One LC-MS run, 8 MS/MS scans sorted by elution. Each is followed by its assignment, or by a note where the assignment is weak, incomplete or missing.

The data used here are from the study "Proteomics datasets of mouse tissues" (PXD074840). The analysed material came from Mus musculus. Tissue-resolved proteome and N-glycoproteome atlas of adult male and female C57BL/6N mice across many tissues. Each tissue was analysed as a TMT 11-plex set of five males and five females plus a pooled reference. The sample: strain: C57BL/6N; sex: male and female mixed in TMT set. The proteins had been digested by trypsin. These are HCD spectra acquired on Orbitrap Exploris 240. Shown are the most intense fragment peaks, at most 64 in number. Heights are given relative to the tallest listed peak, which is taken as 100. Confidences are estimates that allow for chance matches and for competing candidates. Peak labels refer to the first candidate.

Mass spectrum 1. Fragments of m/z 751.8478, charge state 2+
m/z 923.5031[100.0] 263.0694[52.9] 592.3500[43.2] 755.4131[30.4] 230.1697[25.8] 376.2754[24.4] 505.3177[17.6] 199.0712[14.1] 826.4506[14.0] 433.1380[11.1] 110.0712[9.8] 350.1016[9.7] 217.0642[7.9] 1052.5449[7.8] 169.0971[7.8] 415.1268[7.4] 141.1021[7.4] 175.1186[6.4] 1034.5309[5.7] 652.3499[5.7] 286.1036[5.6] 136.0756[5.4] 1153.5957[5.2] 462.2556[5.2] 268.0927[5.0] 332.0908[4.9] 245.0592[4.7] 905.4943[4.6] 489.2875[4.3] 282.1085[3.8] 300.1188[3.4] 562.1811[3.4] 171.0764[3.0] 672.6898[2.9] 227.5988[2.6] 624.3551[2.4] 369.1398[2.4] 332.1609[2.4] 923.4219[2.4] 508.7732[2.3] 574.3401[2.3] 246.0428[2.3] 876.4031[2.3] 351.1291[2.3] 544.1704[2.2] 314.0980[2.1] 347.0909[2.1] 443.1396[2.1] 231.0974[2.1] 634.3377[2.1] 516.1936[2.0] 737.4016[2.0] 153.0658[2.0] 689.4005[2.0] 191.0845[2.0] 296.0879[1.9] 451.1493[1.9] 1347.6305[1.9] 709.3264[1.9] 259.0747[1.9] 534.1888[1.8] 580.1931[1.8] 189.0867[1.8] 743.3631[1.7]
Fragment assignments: immonium Y 136.0756, internal PA-CO 141.1021, internal PA 169.0971, internal ST-H2O 171.0764, internal ST 189.0867, b2-CH4SO 199.0712, cleaved tag 230.1697, internal TE 231.0974, b2-H2O 245.0592, b2 263.0694, b3-CH4SO 286.1036, b3-H2O 332.0908, internal PAY 332.1609, b3 350.1016, y1 376.2754, b4-H2O 433.1380, b4 451.1493, y6^2+ 462.2556, y2 505.3177, b5-CH4SO 516.1936, b5-H2O 562.1811, y3-H2O 574.3401, b5 580.1931, y3 592.3500, y4-H2O 737.4016, y4 755.4131, y5 826.4506, y6-H2O 905.4943, y6 923.5031, y7-H2O 1034.5309, y7 1052.5449, y8 1153.5957
Top hit: M(+15.99)DSTEPAYSEK(+229.16)
P(correct): 0.99

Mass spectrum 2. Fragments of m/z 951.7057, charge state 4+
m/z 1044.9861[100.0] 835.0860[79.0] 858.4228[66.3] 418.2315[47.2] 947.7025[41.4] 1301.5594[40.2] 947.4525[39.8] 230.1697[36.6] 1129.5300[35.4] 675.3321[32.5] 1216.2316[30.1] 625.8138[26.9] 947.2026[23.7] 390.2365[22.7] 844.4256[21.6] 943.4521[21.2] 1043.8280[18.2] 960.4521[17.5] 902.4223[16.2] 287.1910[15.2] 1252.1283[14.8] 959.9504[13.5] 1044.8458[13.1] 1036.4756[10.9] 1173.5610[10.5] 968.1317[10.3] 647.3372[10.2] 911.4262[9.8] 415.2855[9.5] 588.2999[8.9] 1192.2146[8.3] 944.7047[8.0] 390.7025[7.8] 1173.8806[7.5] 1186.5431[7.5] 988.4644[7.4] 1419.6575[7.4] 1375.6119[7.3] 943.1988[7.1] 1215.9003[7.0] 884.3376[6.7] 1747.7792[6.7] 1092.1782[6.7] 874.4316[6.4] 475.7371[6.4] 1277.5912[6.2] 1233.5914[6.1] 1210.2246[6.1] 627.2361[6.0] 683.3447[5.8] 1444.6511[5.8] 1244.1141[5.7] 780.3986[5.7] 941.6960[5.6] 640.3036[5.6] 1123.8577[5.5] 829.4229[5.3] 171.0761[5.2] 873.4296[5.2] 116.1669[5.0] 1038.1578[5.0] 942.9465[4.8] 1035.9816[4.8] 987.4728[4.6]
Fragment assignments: internal P(+15.99)G 171.0761, cleaved tag 230.1697, b1 287.1910, a2 390.2365, y8^2+ 390.7025, internal GK(+229.16) 415.2855, b2 418.2315, y10^2+ 475.7371, b4 588.2999, y13^2+ 625.8138, y20^3+ 640.3036, a5 647.3372, b5 675.3321, y7 683.3447, y8 780.3986, y24^3+ 835.0860, b14^2+ 858.4228, y25^3+ 873.4296, a8 874.4316, b8 902.4223, y19^2+ 911.4262, b16^2+ 943.4521, parent-H2O^4+ 947.2026, parent-NH3^4+ 947.4525, parent-NH3^4+ isotope 947.7025, y20^2+ 959.9504, y20^2+ isotope 960.4521, y28^3+ 968.1317, y21^2+ 988.4644, y22-H2O^2+ 1035.9816, y22-NH3^2+ 1036.4756, y31^3+ 1043.8280, y22^2+ 1044.9861, y34^3+ 1129.5300, b11 1186.5431, y13-NH3 1233.5914, y24^2+ 1252.1283, b23^2+ 1277.5912, b12 1301.5594, y15-NH3 1419.6575
Top hit: (+229.16)-GMP(+15.99)GSP(+15.99)GGP(+15.99)GNDGK(+229.16)P(+15.99)GPP(+15.99)GSQGESGRP(+15.99)GPP(+15.99)GPSGPR
P(correct): 0.40

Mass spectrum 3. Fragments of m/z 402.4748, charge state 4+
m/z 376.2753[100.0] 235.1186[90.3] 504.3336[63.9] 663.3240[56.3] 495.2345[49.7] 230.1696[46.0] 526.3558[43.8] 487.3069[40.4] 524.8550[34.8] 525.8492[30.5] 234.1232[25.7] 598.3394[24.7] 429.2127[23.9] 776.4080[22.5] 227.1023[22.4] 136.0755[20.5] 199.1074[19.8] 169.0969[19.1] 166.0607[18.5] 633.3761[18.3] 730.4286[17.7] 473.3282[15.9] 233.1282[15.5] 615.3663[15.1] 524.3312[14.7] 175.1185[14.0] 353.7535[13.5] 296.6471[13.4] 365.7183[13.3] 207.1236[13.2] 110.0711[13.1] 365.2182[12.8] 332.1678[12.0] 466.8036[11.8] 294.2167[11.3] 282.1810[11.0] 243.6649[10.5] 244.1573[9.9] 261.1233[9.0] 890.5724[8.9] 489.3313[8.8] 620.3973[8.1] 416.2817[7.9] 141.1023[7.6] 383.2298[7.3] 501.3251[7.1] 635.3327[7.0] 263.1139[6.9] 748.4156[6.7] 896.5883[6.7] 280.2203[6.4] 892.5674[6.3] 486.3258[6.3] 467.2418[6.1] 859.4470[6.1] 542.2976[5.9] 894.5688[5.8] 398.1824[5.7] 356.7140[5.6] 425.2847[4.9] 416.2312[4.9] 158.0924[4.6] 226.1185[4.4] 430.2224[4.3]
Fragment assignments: immonium H 110.0711, immonium Y 136.0755, internal PA-CO 141.1023, internal PA 169.0969, internal TP 199.1074, a2 207.1236, internal PE 227.1023, cleaved tag 230.1696, internal PY-CO 233.1282, b2 235.1186, y2-NH3^2+ 244.1573, internal PY 261.1233, internal PAL 282.1810, b5^2+ 296.6471, b3 332.1678, y4-H2O^2+ 356.7140, y4^2+ 365.7183, y1 376.2753, internal PALT 383.2298, internal HPY 398.1824, internal PYPA 429.2127, b8-H2O^2+ 430.2224, a4 467.2418, y2-H2O 486.3258, y2-NH3 487.3069, b4 495.2345, y2 504.3336, internal PYPAL 542.2976, y3-H2O 615.3663, y3 633.3761, a6 635.3327, b6 663.3240, y4 730.4286, a7 748.4156, b7 776.4080, b8-H2O 859.4470
Top hit: PHPYPALTPEQK(+229.16)
P(correct): 0.99

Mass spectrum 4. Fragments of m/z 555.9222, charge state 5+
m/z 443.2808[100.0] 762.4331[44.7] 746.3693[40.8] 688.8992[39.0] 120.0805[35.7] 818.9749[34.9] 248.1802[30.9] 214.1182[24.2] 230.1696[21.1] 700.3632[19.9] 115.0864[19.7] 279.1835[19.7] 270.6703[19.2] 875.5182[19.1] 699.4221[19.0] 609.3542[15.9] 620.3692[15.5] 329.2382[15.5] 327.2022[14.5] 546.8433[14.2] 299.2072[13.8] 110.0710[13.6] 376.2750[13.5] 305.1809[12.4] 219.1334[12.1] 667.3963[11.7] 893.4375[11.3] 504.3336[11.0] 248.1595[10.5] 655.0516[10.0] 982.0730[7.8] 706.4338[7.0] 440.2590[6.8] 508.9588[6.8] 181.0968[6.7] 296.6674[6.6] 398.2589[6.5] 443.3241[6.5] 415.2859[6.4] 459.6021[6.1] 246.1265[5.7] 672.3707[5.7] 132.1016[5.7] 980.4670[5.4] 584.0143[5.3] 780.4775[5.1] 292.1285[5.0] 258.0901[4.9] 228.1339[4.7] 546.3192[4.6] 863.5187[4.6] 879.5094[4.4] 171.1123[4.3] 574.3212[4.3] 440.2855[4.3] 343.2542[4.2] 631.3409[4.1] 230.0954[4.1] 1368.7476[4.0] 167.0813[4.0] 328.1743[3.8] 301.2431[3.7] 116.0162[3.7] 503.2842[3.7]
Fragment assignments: y3^2+ 181.0968, cleaved tag 230.1696, b1 343.2542, y8^2+ 574.3212, b4 699.4221, b6-H2O 879.5094
Top hit: (+229.16)-IINEPTAAAIAYGLDRTGK(+229.16)GER via the M+1 peak
P(correct): 0.35

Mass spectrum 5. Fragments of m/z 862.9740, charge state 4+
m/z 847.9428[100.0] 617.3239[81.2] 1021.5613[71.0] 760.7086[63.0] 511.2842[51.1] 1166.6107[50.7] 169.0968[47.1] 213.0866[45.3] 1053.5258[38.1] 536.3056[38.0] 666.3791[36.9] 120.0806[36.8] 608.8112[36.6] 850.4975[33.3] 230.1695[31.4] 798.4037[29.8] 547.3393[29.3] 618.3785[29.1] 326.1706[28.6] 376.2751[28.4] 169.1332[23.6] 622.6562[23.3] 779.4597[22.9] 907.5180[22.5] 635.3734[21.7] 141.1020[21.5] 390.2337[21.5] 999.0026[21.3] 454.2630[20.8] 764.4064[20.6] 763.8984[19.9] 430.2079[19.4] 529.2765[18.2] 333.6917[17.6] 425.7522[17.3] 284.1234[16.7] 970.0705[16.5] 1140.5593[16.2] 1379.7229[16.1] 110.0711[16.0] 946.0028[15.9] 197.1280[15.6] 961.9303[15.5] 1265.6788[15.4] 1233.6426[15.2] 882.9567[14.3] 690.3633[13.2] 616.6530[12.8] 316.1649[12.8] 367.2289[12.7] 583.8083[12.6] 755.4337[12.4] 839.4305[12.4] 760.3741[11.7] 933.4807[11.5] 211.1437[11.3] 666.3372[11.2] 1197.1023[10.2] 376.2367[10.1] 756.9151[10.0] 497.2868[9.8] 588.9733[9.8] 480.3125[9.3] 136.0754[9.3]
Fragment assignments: immonium H 110.0711, immonium F 120.0806, internal PA-CO 141.1020, internal PA 169.0968, internal PV-CO 169.1332, internal PV 197.1280, internal LP 211.1437, internal PD 213.0866, cleaved tag 230.1695, internal PAF 316.1649, internal PDL 326.1706, b4^2+ 333.6917, b1 367.2289, y1 376.2751, b5^2+ 390.2337, b6^2+ 425.7522, internal PAFN 430.2079, b7^2+ 454.2630, b2 480.3125, b8^2+ 511.2842, internal PAFNV 529.2765, y3 547.3393, y10^2+ 583.8083, b10-NH3^2+ 608.8112, b10^2+ 617.3239, y4 618.3785, internal PDLVLP 635.3734, b4 666.3791, y12^2+ 690.3633, y5 755.4337, y13^2+ 763.8984, y13^2+ isotope 764.4064, b5 779.4597, y15-NH3^2+ 839.4305, y15^2+ 847.9428, b6 850.4975, b7 907.5180, y17^2+ 946.0028, b8 1021.5613, y9 1053.5258, y10 1166.6107, b10 1233.6426, y11 1265.6788, y12 1379.7229
Top hit: (+229.16)-HIADLAGNPDLVLPVPAFNVIN(-17.03)GGSHAGNK(+229.16)
P(correct): 0.70

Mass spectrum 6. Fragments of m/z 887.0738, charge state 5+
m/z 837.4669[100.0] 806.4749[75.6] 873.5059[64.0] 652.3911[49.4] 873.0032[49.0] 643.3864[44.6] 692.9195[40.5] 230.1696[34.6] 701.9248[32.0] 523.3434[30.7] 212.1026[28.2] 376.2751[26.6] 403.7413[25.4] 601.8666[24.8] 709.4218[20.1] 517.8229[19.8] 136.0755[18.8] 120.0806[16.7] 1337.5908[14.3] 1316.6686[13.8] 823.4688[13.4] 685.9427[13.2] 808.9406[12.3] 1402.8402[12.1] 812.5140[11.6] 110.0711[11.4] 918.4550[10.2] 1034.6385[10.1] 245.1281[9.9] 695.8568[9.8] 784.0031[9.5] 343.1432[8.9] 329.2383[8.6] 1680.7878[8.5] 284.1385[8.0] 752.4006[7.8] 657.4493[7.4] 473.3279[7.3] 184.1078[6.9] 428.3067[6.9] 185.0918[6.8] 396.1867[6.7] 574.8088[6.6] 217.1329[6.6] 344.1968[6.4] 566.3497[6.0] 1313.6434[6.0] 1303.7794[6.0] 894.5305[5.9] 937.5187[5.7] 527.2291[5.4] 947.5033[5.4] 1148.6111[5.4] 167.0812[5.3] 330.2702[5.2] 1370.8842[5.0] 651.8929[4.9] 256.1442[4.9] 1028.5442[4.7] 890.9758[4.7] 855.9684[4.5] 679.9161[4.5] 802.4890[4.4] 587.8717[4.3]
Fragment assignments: immonium H 110.0711, immonium F 120.0806, immonium Y 136.0755, internal PS-H2O 167.0812, internal NP-CO 184.1078, internal PS 185.0918, internal NP 212.1026, internal PF-CO 217.1329, cleaved tag 230.1696, internal PF 245.1281, internal PW-CO 256.1442, internal PW 284.1385, internal PNM 343.1432, internal VPF 344.1968, y1 376.2751, internal PSPN 396.1867, y4^2+ 403.7413, b5^2+ 517.8229, y2 523.3434, internal PSPNM 527.2291, b6^2+ 566.3497, y7^2+ 574.8088, b7^2+ 601.8666, b8-H2O^2+ 643.3864, b8^2+ 652.3911, b9-H2O^2+ 692.9195, b9^2+ 701.9248, y3 709.4218, y4 806.4749, y13^2+ 918.4550, y5 937.5187, b5 1034.6385, y7 1148.6111, b8 1303.7794, b9 1402.8402
Top hit: (+229.16)-K(+229.16)IGYNPATVPFVPISGWHGDNM(+15.99)LEPSPNMPWFK(+229.16) via the M+1 peak
P(correct): 0.60
Alternative assignments: (+229.16)-K(+229.16)IGYNPATVPFVPISGWHGDNMLEP(+15.99)SPNMPWFK(+229.16) via the M+1 peak, 0.10; (+229.16)-K(+229.16)IGYNPATVPFVP(+15.99)ISGWHGDNMLEPSPNMPWFK(+229.16) via the M+1 peak, 0.10

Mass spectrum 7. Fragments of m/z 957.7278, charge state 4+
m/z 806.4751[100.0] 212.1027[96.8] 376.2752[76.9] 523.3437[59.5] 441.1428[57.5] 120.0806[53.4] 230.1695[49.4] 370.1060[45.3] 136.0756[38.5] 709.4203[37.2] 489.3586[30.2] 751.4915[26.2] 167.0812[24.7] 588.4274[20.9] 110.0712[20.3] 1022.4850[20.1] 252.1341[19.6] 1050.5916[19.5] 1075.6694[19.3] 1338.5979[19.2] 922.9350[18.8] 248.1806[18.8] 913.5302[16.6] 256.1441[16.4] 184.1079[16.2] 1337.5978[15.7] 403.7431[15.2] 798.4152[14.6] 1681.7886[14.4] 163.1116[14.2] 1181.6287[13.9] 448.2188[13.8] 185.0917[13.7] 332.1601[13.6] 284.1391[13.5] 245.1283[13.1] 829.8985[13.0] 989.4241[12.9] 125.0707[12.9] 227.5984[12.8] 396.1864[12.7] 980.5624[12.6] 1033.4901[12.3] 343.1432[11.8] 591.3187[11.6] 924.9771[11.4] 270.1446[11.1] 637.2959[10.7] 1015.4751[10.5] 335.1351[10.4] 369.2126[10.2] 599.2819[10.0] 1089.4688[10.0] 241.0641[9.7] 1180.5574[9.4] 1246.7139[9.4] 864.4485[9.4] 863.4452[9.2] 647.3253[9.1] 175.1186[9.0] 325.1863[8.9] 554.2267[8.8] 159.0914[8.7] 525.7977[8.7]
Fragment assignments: immonium H 110.0712, immonium F 120.0806, immonium Y 136.0756, immonium W 159.0914, cleaved tag 230.1695, internal PAT-H2O 252.1341, internal PAT 270.1446, internal GYN 335.1351, internal PNM 343.1432, internal PATV 369.2126, y1 376.2752, internal PSPN 396.1864, y4^2+ 403.7431, b4 448.2188, y2 523.3437, b6-NH3 599.2819, y3 709.4203, b8-H2O 798.4152, y4 806.4751
Top hit: IGYNPATVPFVPISGWHGDNMLEPSPNMPWFK(+229.16)
P(correct): 0.60

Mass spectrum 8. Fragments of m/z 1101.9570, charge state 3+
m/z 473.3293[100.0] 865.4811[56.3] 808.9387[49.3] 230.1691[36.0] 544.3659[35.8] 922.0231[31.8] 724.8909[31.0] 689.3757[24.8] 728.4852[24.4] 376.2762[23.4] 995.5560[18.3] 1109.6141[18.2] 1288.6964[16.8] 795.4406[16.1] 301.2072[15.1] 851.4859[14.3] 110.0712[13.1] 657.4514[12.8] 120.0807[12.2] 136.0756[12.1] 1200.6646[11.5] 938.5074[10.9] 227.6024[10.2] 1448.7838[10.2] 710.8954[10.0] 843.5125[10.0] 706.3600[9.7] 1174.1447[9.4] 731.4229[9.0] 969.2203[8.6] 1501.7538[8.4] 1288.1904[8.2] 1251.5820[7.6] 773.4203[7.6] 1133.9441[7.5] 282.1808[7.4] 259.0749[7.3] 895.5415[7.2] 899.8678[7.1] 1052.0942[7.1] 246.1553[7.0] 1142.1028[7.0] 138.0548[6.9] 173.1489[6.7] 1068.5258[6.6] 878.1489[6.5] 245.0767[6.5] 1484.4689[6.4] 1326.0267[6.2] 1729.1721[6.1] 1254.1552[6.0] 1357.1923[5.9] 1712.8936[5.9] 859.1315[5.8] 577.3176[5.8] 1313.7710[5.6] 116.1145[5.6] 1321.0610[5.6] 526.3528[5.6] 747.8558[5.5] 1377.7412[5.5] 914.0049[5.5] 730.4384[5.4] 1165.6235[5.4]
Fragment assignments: immonium F 120.0807, cleaved tag 230.1691, internal DE 245.0767, internal PAI 282.1808, b1 301.2072, y1 376.2762, y2 473.3293, y3-H2O 526.3528, y3 544.3659, b3 577.3176, y4 657.4514, b8^2+ 689.3757, b4 706.3600, b9^2+ 724.8909, y5 728.4852, b10^2+ 773.4203, b11^2+ 808.9387, y6 843.5125, b12^2+ 865.4811, b13^2+ 922.0231, b14^2+ 995.5560, b15^2+ 1052.0942, b16^2+ 1109.6141, b17-NH3^2+ 1165.6235, b17^2+ 1174.1447, y9 1200.6646, b19^2+ 1288.1904, b19^2+ isotope 1288.6964, b8 1377.7412, b9 1448.7838
Top hit: (+229.16)-AFEEAEK(+229.16)NAPAIIFIDELDAIAPK(+229.16) via the M+1 peak
P(correct): 0.99